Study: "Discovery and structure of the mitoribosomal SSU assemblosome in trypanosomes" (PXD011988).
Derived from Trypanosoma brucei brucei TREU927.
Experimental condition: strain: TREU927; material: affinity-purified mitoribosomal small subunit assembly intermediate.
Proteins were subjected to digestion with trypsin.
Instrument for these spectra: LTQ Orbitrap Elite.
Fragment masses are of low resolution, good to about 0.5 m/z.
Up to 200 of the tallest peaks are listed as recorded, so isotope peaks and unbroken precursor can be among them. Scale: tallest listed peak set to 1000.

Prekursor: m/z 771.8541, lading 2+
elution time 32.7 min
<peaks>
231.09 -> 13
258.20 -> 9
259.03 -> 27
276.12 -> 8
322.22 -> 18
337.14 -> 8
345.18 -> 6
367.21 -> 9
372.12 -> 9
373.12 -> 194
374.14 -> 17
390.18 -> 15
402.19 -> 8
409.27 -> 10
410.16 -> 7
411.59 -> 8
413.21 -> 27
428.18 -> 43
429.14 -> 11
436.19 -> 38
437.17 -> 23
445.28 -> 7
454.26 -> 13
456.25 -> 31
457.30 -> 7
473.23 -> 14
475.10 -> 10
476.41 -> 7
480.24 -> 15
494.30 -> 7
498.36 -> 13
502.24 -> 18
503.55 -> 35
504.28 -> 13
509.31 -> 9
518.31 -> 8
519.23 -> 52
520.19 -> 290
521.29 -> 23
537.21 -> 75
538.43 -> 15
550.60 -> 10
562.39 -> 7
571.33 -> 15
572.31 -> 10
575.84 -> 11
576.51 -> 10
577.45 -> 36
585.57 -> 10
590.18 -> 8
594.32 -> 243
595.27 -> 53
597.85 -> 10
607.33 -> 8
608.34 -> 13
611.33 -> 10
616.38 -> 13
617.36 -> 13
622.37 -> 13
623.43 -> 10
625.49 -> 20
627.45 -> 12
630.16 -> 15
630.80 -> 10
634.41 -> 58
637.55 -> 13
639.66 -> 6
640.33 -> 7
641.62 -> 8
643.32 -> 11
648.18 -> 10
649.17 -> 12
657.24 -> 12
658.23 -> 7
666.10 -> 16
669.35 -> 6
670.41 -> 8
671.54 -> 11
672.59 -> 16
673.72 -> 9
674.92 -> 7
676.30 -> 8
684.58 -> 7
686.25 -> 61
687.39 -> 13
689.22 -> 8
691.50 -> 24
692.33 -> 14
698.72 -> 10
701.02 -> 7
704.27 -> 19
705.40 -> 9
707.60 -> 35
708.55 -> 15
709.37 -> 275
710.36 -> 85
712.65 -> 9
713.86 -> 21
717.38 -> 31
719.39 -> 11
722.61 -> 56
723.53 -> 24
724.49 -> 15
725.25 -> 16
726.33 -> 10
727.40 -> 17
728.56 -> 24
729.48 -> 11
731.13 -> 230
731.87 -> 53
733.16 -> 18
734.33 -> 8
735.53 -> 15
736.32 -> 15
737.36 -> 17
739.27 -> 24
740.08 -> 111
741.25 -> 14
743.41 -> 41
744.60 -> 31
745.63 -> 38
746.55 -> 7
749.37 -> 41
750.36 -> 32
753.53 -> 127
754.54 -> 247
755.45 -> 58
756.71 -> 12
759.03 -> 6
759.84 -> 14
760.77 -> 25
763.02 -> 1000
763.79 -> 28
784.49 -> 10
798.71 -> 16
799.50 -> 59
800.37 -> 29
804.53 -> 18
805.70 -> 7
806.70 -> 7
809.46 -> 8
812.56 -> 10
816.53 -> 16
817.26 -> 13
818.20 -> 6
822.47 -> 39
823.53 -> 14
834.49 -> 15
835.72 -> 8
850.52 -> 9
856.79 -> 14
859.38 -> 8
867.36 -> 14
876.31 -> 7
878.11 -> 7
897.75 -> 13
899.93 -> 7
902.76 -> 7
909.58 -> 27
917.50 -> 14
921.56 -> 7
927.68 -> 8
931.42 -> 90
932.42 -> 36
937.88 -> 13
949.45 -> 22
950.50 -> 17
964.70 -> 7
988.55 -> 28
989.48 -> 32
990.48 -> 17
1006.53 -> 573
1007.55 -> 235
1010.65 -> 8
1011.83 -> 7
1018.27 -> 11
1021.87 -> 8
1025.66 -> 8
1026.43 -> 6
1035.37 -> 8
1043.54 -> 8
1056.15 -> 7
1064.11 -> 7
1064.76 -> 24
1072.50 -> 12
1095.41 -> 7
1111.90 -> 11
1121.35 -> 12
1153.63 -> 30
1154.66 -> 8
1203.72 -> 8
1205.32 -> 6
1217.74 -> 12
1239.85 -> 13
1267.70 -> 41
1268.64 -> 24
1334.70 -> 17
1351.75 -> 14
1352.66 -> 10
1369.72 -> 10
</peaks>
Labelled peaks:
436.19	y3 +NFR
594.32	y5 +GT
709.37	y6 +D
822.47	y7 +I
909.58	y8 +S
1006.53	y9 +P
1153.63	y10 +M[Oxidation]
1267.70	y11 +N
949.45	b8
373.12	b3-NH3
520.19	b4-NH3
931.42	b8-H2O
763.02	precursor-H2O(2+)
374.14	b3-NH3 13C
521.29	b4-NH3 13C
595.27	y5 13C
710.36	y6 13C
823.53	y7 13C
1007.55	y9 13C
1154.66	y10 13C
1268.64	y11 13C
Suggested sequence: QFNM[Oxidation]PSIDGTNFR [0.99]
Modified residues: oxidation on M4
Precursor error: +0.2 ppm
Matched intensity: 49%
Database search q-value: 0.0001
Protein match: Uncharacterized protein (Tb11.01.1600, Q383U6)
Order not fixed by the main ion series: Q1-F2, G9-T10, N11-R13